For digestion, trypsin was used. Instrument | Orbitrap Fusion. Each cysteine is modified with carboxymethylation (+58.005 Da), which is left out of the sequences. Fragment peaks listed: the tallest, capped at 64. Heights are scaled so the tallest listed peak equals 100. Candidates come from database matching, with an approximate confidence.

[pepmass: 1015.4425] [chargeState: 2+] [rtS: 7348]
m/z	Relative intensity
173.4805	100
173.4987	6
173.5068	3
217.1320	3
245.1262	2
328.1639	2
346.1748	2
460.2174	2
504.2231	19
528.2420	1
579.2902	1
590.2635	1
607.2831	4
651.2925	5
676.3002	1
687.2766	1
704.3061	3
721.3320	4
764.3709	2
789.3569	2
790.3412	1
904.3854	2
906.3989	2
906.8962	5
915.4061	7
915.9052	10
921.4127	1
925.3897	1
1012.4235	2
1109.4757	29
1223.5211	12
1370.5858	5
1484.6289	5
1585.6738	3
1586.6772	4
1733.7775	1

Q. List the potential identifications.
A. EAPFTNFNPSCLFPACR
Match confidence: confident, 99%

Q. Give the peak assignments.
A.
217.1320 → internal-PF-CO
245.1262 → internal-PF
328.1639 → internal-PFT-H2O
346.1748 → internal-PFT
460.2174 → internal-PFTN
504.2231 → y4
528.2420 → b5-H2O
607.2831 → internal-PFTNF
651.2925 → y5
721.3320 → internal-PFTNFN
764.3709 → y6
789.3569 → b7-H2O
790.3412 → b7-NH3
904.3854 → b8-NH3
906.3989 → y15-H2O++
906.8962 → y15-NH3++
915.4061 → y15++
915.9052 → y15++ 13C
921.4127 → b8
925.3897 → y7
1012.4235 → y8
1109.4757 → y9
1223.5211 → y10
1370.5858 → y11
1484.6289 → y12
1585.6738 → y13
1586.6772 → y13 13C

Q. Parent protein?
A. Carbonic anhydrase 3 (CA3, Q5S1S4), residues 172 to 188; the same sequence is also encoded elsewhere (other genes: 9).

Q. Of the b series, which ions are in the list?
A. b8.

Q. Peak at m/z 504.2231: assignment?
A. The ion observed at m/z 504.2231 is y4. It represents the last 4 residues (PACR), charge 1+.